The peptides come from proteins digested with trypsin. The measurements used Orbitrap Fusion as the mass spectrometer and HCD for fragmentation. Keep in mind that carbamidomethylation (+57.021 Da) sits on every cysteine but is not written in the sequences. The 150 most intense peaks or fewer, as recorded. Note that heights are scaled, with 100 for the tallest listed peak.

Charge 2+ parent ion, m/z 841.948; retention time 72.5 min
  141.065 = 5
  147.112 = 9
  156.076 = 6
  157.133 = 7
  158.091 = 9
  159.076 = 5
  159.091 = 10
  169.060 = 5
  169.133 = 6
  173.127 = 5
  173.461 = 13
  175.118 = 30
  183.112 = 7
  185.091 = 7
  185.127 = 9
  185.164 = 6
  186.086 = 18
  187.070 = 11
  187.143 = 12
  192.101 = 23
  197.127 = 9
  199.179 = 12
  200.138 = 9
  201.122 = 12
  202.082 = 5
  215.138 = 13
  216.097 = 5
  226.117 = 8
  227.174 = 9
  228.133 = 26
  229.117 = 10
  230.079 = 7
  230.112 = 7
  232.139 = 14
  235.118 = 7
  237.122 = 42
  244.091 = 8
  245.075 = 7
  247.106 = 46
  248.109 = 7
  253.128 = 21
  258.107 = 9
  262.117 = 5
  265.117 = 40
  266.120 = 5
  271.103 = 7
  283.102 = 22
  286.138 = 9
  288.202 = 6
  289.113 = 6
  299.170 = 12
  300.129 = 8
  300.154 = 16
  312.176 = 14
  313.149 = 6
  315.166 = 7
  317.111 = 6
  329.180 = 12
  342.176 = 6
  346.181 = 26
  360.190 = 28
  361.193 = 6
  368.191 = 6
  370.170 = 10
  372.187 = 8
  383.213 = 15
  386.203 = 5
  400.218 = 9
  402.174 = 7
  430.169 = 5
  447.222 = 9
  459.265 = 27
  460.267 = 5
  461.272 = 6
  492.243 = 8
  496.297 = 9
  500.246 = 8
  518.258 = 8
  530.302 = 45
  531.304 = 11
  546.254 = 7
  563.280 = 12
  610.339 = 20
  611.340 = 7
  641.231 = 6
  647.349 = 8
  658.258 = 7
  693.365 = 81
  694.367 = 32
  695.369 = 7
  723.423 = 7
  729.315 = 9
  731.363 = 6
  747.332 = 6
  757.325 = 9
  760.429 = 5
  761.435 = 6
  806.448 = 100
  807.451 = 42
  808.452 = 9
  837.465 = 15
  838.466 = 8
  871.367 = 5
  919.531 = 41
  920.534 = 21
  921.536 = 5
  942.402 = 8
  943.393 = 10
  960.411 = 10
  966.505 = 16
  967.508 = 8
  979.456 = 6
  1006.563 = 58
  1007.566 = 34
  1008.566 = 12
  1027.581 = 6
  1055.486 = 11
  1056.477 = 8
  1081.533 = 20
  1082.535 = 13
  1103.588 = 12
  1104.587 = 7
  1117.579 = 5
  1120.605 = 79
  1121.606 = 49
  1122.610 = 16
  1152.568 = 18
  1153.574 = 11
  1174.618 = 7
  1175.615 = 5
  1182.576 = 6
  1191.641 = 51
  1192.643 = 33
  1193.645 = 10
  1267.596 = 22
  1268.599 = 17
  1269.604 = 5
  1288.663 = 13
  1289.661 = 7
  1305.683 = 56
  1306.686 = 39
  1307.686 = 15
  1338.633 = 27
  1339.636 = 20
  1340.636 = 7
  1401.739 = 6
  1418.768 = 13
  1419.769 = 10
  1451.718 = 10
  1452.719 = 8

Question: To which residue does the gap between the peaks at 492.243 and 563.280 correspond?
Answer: A residue mass of 71.037, that of alanine (A), matches the observed gap of 71.037.

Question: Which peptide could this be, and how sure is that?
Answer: YTLNANSIIYALNGR
Probability: 0.99

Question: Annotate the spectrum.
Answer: 806.448 = y7+ | 693.365 = y6+ | 1120.605 = y10+ | 1006.563 = y9+ | 1305.683 = y12+ | 1191.641 = y11+ | 1121.606 = y10+ M+1 | 247.106 = b2-H2O+ | 530.302 = y5+ | 807.451 = y7+ M+1 | 237.122 = a2+ | 919.531 = y8+ | 265.117 = b2+ | 1306.686 = y12+ M+1 | 1007.566 = y9+ M+1 | 1192.643 = y11+ M+1 | 694.367 = y6+ M+1 | 175.118 = y1+ | 360.190 = b3-H2O+ | 459.265 = y4+ | 228.133 = int(LN) | 346.181 = y3+ | 920.534 = y8+ M+1 | 186.086 = int(NA) | 1122.610 = y10+ M+2 | 1307.686 = y12+ M+2 | 232.139 = y2+ | 1418.768 = y13+ | 215.138 = int(TL) | 1288.663 = y12-NH3+ | 1103.588 = y10-NH3+ | 187.143 = int(TL-CO) | 563.280 = b5+ | 199.179 = int(II-CO) | 299.170 = int(LNA) | 329.180 = int(TLN) | 1008.566 = y9+ M+2 | 201.122 = int(SI) | 531.304 = y5+ M+1 | 1193.645 = y11+ M+2 | 1419.769 = y13+ M+1 | 200.138 = int(LN-CO) | 808.452 = y7+ M+2 | 158.091 = y1-NH3+ | 227.174 = int(II) | 400.218 = int(TLNA) | 185.127 = int(AL) | 197.127 = int(TL-H2O) | 492.243 = b4+ | 300.129 = int(NAN) | 695.369 = y6+ M+2 | 1174.618 = y11-NH3+ | 183.112 = int(SI-H2O) | 546.254 = b5-NH3+ | 1104.587 = y10-NH3+ M+1 | 157.133 = int(AL-CO) | 1289.661 = y12-NH3+ M+1 | 248.109 = b2-H2O+ M+1 | 315.166 = int(NSI) | 747.332 = b7-NH3+ | 461.272 = int(IIYA) | 1401.739 = y13-NH3+ | 361.193 = b3-H2O+ M+1 | 266.120 = b2+ M+1 | 173.127 = int(SI-CO) | 202.082 = int(NS) | 460.267 = y4+ M+1 | 1175.615 = y11-NH3+ M+1 | 921.536 = y8+ M+2 | 386.203 = int(ANSI)

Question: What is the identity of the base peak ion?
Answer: m/z 806.448 represents y7+, namely the last 7 residues (IYALNGR), charge 1+.

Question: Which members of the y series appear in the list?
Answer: y1, y2, y3, y4, y5, y6, y7, y8, y9, y10, y11, y12 and y13.

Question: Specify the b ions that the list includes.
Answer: b2, b4 and b5.